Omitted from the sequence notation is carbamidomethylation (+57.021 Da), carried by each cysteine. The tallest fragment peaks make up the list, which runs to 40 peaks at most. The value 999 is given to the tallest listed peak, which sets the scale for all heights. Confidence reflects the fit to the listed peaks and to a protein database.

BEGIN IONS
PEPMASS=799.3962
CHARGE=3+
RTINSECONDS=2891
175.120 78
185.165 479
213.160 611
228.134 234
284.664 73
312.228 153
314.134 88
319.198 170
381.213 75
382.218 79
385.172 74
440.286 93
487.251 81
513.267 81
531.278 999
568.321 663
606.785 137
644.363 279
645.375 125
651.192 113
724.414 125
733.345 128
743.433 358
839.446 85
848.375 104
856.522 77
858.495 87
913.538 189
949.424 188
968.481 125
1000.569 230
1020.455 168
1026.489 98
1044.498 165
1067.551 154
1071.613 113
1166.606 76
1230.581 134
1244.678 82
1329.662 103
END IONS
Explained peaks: y6^2 284.664, PGAR internal 382.218, y6 568.321, b11-H2O^2 606.785, y8 724.414, y9 839.446, y10 968.481, b10-H2O 1026.489, b10 1044.498, y11 1067.551, y12 1166.606, b11 1230.581, b12 1329.662
Proposed sequence: RDSPVTTDATWVVEDGVPGARPA
Reliability: strong
Precursor mass error: -4.2 ppm; Protein match: Phosphodiesterase/alkaline phosphatase D (phoD, Q0RCX3); Observed mass: 2395.167 Da

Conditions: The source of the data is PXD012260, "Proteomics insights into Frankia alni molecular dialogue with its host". Sampled organism(s): Frankia alni ACN14a. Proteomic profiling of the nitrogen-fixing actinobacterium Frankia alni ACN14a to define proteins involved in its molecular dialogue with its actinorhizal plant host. Experimental condition: strain: ACN14a. Cleaved with trypsin. The instrument in this experiment was Q Exactive.